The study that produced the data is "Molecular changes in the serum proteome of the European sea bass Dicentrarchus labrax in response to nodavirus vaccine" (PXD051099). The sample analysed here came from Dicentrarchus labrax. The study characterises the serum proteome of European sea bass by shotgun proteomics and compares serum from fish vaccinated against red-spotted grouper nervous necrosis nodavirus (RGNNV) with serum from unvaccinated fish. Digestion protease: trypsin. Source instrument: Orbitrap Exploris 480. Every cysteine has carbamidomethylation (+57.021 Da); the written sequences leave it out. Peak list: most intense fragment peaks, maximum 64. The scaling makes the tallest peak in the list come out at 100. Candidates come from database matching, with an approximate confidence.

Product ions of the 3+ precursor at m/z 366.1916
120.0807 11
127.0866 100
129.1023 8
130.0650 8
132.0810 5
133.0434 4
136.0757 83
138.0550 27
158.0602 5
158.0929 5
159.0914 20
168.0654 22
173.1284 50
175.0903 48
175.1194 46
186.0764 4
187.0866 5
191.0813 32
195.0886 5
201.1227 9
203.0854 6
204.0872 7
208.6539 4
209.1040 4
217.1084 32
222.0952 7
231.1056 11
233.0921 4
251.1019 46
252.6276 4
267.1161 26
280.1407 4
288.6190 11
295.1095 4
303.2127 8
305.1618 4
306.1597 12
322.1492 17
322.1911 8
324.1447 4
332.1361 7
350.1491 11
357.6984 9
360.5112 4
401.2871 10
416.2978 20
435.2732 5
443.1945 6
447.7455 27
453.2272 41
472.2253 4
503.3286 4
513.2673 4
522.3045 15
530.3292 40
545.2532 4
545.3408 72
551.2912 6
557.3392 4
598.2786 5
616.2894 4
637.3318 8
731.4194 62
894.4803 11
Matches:
1. AMYWELKR (very strong)
Chemical formula: C51H77N13O12S | Calculated monoisotopic mass: 1095.5535 Da | Error: -0.5 ppm | Explained intensity: 39% | From protein: Selenoprotein P N-terminal domain-containing protein (A0A8C4GVD2) | Location: 12-19 | Organism: Dicentrarchus labrax | Observed mass: 1095.553 Da | Order not fixed by the main ion series: none
Assigned peaks: 136.0757 is Y immonium; 158.0929 is y(1)-NH3; 159.0914 is W immonium; 175.0903 is a(2); 175.1194 is y(1); 203.0854 is b(2); 208.6539 is y(3)²⁺; 303.2127 is y(2); 357.6984 is y(5)-NH3²⁺; 360.5112 is prec-NH3³⁺; 416.2978 is y(3); 447.7455 is y(6)²⁺; 513.2673 is y(7)²⁺; 545.3408 is y(4); 731.4194 is y(5); 894.4803 is y(6)